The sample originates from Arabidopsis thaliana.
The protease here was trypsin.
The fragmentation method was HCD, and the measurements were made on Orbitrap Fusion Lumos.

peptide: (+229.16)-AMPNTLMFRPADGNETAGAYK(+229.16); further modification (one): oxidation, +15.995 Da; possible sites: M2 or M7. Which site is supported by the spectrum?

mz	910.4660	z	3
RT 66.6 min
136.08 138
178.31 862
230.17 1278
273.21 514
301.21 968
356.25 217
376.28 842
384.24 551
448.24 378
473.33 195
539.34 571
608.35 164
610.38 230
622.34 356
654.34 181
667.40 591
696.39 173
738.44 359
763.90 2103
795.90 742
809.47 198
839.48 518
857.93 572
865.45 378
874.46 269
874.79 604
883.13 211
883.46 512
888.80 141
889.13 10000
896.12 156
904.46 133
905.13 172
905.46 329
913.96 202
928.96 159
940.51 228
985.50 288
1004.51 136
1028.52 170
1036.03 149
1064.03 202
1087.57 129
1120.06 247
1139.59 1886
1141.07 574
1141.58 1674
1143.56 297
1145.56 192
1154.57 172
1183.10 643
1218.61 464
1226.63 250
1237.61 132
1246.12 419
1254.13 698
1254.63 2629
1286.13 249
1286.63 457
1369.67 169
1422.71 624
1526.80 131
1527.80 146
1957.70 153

The modification is placed on M2, which gives (+229.16)-AM(+15.99)PNTLMFRPADGNETAGAYK(+229.16). Take b2 at 448.24, y16++ at 985.50 and y19++ at 1141.58: this evidence fits M2 and not M7.

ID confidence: confident
Ions assigned: 136.08 (Y immonium), 230.17 (cleaved tag), 273.21 (a1), 301.21 (b1), 376.28 (y1), 384.24 (b2-CH4SO), 448.24 (b2), 539.34 (y2), 610.38 (y3), 654.34 (b9++), 667.40 (y4), 696.39 (b5-CH4SO), 738.44 (y5), 795.90 (b12++), 809.47 (b6-CH4SO), 839.48 (y6), 889.13 (prec-CH4SO+++), 904.46 (prec-H2O+++), 928.96 (y15++), 940.51 (b7-CH4SO), 985.50 (y16++), 1004.51 (b7), 1036.03 (y17++), 1139.59 (y9), 1141.58 (y19++), 1422.71 (y12), 1526.80 (b12-CH4SO), 1527.80 (b12-CH4SO M+1)